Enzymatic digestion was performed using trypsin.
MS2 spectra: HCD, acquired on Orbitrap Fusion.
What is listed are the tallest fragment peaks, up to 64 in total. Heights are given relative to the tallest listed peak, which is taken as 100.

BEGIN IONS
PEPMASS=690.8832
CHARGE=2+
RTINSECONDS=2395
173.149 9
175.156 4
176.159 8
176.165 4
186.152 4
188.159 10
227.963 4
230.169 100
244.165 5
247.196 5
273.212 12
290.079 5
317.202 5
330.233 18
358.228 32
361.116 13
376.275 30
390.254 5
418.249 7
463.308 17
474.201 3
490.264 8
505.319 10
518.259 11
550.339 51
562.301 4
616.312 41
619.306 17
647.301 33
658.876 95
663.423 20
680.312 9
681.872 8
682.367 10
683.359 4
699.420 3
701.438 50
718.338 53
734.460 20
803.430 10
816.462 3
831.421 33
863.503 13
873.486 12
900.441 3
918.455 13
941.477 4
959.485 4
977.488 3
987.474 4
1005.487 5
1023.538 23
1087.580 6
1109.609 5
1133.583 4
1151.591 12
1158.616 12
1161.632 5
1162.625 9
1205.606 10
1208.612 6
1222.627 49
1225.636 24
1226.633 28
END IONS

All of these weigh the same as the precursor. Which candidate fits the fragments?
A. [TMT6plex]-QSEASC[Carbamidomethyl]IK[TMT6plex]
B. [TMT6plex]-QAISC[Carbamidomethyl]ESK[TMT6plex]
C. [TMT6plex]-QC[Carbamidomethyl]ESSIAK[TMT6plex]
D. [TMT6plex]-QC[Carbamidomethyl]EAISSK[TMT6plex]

Choice D ([TMT6plex]-QC[Carbamidomethyl]EAISSK[TMT6plex]). Series b and y, matched ions: 4 for A, 6 for B, 8 for C and 14 for D.

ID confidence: very high, 99%
Ions assigned: 230.169 = tag ion | 290.079 = internal C[Carbamidomethyl]E | 330.233 = a1 | 358.228 = b1 | 361.116 = internal C[Carbamidomethyl]EA | 376.275 = y1 | 463.308 = y2 | 474.201 = internal C[Carbamidomethyl]EAI | 490.264 = a2 | 518.259 = b2 | 550.339 = y3 | 619.306 = a3 | 647.301 = b3 | 663.423 = y4 | 681.872 = parent-18^2 | 682.367 = parent-17^2 | 718.338 = b4 | 734.460 = y5 | 803.430 = a5 | 831.421 = b5 | 863.503 = y6 | 900.441 = b6-18 | 918.455 = b6 | 977.488 = a7 | 987.474 = b7-18 | 1005.487 = b7 | 1023.538 = y7